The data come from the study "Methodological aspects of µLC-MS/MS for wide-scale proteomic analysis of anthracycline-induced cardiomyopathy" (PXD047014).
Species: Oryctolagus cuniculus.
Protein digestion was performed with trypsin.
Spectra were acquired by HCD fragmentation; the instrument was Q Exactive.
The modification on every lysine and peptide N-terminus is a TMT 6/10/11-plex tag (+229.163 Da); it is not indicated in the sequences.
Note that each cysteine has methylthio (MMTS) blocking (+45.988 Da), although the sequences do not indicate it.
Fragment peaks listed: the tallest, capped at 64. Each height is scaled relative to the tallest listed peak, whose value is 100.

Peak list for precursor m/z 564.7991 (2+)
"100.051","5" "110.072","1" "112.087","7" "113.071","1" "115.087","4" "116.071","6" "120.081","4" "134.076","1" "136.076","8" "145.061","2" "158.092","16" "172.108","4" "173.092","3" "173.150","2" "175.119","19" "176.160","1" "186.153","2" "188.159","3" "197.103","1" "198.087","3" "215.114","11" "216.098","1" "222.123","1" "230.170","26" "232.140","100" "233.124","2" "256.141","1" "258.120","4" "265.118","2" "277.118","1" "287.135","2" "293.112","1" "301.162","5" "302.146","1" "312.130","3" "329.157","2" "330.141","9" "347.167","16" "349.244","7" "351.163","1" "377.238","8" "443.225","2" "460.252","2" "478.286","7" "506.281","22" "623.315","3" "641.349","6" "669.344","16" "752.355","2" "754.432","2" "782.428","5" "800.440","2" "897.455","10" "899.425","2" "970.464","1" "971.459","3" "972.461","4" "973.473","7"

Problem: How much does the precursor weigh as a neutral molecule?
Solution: Subtract 1.00728 from the m/z and multiply the result by 2: 1127.584 Da.

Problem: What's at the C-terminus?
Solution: It is arginine (R).

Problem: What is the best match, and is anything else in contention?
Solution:
1. FEYLN[Deamidated]GR	very high, 99%

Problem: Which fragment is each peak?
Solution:
* 175.12 = y1 +R
* 232.14 = y2 +G
* 347.17 = y3 +N[Deamidated]
* 460.25 = y4 +L
* 623.32 = y5 +Y
* 752.36 = y6 +E
* 377.24 = b1 +F
* 506.28 = b2 +E
* 669.34 = b3 +Y
* 782.43 = b4 +L
* 897.46 = b5 +N[Deamidated]
* 158.09 = y1-NH3
* 215.11 = y2-NH3
* 329.16 = y3-H2O
* 330.14 = y3-NH3
* 443.23 = y4-NH3
* 349.24 = a1
* 478.29 = a2
* 641.35 = a3
* 754.43 = a4
* 265.12 = internal EY-CO
* 293.11 = internal EY
* 112.09 = R-NH3 immonium
* 120.08 = F immonium
* 136.08 = Y immonium
* 230.17 = whole tag

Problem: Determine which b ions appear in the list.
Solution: b1, b2, b3, b4 and b5.